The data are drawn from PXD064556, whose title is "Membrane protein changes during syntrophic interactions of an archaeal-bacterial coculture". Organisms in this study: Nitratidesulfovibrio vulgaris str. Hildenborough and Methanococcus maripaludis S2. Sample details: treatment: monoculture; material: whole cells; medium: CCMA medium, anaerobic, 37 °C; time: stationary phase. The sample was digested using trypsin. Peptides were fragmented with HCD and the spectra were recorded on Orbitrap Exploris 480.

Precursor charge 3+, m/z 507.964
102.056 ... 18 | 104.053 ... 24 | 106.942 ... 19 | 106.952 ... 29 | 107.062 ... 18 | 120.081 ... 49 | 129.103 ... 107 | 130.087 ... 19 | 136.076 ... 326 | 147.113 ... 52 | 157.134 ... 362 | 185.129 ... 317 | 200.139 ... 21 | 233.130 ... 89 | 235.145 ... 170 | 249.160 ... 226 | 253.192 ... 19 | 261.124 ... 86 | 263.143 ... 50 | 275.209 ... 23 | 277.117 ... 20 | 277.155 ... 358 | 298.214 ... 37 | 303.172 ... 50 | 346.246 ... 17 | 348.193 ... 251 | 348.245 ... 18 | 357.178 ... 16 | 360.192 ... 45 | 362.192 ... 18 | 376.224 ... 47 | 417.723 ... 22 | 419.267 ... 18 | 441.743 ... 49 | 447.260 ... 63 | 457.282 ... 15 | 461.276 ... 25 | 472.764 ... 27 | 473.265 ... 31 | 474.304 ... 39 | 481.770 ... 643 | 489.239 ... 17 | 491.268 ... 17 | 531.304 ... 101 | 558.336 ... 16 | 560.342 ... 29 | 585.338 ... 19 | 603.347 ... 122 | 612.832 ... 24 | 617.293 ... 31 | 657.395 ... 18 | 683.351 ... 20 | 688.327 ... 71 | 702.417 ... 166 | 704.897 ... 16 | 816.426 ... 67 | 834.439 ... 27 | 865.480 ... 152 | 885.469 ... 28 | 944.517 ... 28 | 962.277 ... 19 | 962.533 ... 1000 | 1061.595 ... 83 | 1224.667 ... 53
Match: IAIYVPYVEQAKK
Match probability: 99%
Modifications: none | Monoisotopic mass: 1520.8603 Da | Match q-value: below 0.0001 | Source protein: SAM (And some other nucleotide) binding motif (MMP1375, Q6LXH6) | Location: 209-221
Ion assignments: 147.11: y1, 275.21: y2, 346.25: y3, 474.30: y4, 603.35: y5, 702.42: y6, 865.48: y7, 962.53: y8, 481.77: y8++, 1061.60: y9, 531.30: y9++, 1224.67: y10, 612.83: y10++, 704.90: y12++, 185.13: b2, 298.21: b3, 461.28: b4, 560.34: b5, 657.40: b6, 129.10: y1-H2O, 130.09: y1-NH3, 457.28: y4-NH3, 585.34: y5-H2O, 944.52: y8-H2O, 472.76: y8-H2O++, 157.13: a2, 200.14: AK internal, 233.13: PY-CO internal, 249.16: IY-CO internal, 261.12: PY internal, 277.16: IY internal, 348.19: AIY internal, 357.18: VEQ internal, 360.19: YVP internal, 376.22: IYV internal, 447.26: AIYV internal, 489.24: PYVE internal, 617.29: PYVEQ internal, 688.33: PYVEQA internal, 102.06: imm E, 136.08: imm Y, 473.27: y8-H2O++ 13C